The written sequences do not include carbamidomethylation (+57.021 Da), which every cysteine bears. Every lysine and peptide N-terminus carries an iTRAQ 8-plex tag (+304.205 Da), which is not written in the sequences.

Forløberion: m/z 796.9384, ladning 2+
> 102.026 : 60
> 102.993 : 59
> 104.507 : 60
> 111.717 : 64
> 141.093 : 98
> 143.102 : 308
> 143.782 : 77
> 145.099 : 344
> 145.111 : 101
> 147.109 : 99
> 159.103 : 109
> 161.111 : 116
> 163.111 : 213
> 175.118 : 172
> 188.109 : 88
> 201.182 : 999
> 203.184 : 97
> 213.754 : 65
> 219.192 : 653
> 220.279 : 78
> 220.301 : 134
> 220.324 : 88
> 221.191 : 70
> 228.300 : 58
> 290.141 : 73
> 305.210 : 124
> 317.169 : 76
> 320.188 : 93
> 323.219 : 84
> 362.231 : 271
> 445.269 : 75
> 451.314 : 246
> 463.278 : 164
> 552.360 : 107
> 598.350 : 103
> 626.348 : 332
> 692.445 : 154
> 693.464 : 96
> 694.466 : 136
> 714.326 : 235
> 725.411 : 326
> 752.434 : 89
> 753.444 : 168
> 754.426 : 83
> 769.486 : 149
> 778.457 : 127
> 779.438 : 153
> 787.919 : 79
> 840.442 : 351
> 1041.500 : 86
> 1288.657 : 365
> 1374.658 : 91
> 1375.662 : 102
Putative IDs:
  GTYVDSNTK	0.99
Mods: only the fixed ones
Theoretical neutral mass: 1591.8667 Da
Share of listed intensity explained: 28%
Source protein: Putative cleft lip and palate transmembrane protein 1-like (C7M84_004610, A0A3R7PMI9)
Neutral mass: 1591.862 Da
Fragment annotation: 451.31 [y1] | 552.36 [y2] | 753.44 [y4] | 362.23 [b1] | 463.28 [b2] | 626.35 [b3] | 725.41 [b4] | 840.44 [b5] | 1041.50 [b7] | 445.27 [b2-H2O] | 598.35 [a3] | 787.92 [p-H2O^2] | 305.21 [cleaved tag]

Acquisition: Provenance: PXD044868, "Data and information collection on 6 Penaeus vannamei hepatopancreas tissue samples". The biological material was derived from Penaeus vannamei. Recorded for this sample: material: hepatopancreas; treatment: white spot syndrome virus infection; time: 12 h post infection. enzyme=trypsin. Data acquired on Q Exactive HF.